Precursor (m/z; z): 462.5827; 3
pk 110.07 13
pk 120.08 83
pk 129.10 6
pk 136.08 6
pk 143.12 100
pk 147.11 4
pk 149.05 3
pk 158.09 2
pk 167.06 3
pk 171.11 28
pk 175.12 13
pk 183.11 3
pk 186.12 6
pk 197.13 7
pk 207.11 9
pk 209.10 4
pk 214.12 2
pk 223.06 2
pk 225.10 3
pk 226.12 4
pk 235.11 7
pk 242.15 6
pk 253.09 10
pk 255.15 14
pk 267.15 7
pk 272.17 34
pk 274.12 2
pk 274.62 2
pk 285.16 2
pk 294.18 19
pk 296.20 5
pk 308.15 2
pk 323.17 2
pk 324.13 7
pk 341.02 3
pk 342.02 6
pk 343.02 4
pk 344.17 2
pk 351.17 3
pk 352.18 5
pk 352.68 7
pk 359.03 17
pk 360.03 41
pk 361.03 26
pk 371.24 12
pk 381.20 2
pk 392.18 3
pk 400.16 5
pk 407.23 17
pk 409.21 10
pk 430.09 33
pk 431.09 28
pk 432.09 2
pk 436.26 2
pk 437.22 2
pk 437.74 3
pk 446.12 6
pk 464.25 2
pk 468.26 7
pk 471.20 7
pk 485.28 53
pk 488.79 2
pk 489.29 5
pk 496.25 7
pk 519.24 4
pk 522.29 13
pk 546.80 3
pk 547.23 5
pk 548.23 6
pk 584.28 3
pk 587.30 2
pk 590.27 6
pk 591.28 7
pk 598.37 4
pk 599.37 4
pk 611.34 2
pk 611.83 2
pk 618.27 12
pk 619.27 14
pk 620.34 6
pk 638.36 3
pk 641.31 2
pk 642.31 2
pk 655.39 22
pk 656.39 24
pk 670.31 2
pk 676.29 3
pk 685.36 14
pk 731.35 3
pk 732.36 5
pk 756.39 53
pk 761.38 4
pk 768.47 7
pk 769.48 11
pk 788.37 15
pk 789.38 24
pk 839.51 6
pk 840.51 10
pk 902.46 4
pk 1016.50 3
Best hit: FFDHAIGINVPR
Confidence in the match: 0.99
Not ruled out: none close
Error: +0.8 ppm; Bond coverage: 9 of 11; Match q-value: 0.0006; Neutral mass: 1384.726 Da
What each peak is: imm. H (110.07) | imm. F (120.08) | y1-NH3 (158.09) | y1 (175.12) | y3(2+) (186.12) | internal AIG (242.15) | y2-NH3 (255.15) | a2 (267.15) | y2 (272.17) | b4(2+) (274.12) | internal GIN (285.16) | internal DHA (324.13) | y3 (371.24) | internal FDH (400.16) | internal DHAI (437.22) | y4-NH3 (468.26) | internal FDHA (471.20) | y4 (485.28) | y9(2+) (488.79) | a4 (519.24) | b4 (547.23) | a5 (590.27) | y5 (598.37) | b5 (618.27) | y6-NH3 (638.36) | y6 (655.39) | b6 (731.35) | y7 (768.47) | b7 (788.37) | y8 (839.51)

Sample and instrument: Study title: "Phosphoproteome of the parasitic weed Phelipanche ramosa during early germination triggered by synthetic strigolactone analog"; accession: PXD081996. The study examines protein phosphorylation changes in conditioned seeds of the root parasitic weed branched broomrape during early germination induced by the synthetic strigolactone analog rac-GR24. Conditioned seeds were treated with GR24 or water for 30 min and 6 h, and peptides before and after phosphopeptide enrichment were profiled. Only one run is deposited here. Recorded for this sample: organism: Phelipanche ramosa; material: seeds. Protein digestion was performed with trypsin. Instrument: Orbitrap Exploris 240 (fragmentation by HCD).